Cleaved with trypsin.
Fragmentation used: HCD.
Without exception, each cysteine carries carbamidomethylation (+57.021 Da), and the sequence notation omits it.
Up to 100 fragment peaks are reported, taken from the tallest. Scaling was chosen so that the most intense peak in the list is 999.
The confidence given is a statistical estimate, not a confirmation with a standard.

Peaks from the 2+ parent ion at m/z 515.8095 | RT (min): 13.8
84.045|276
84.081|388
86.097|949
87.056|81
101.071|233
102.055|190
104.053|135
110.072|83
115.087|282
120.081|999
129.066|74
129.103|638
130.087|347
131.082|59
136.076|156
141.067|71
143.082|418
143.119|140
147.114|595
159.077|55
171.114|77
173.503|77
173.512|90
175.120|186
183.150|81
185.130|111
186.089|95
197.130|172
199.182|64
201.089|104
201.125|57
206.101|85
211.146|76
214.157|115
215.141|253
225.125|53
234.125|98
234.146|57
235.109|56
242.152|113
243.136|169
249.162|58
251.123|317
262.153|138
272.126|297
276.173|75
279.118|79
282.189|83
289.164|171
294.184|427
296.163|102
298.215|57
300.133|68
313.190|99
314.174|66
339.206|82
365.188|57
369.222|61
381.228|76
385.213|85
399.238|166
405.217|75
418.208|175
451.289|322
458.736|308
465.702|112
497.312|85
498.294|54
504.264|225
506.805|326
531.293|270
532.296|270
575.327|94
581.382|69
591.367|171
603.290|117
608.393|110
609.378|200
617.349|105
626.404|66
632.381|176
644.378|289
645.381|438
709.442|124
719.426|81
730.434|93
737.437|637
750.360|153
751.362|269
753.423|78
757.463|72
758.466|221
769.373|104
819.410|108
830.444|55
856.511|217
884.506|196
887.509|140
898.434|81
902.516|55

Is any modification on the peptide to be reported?
Negative.

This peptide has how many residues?
Number of residues: 8.

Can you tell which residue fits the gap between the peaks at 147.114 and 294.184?
gap=147.070; residue=phenylalanine (F); residue mass=147.068

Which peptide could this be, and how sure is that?
ELRPLQFK
Certainty: 0.99

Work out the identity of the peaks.
84.045 is imm(E-H2O); 84.081 is imm(K-NH3); 86.097 is imm(L/I); 101.071 is imm(Q); 102.055 is a1; 120.081 is imm(F); 129.103 is y1-H2O; 130.087 is y1-NH3; 147.114 is y1; 215.141 is a2; 225.125 is b2-H2O; 243.136 is b2; 276.173 is y2-H2O; 294.184 is y2; 339.206 is int PLQ; 369.222 is b6^2; 381.228 is b3-H2O; 399.238 is b3; 405.217 is y3-NH3; 451.289 is y7^2; 506.805 is precursor-H2O^2; 581.382 is a5; 591.367 is b5-H2O; 609.378 is b5; 632.381 is y5; 709.442 is a6; 719.426 is b6-H2O; 737.437 is b6; 856.511 is a7; 884.506 is b7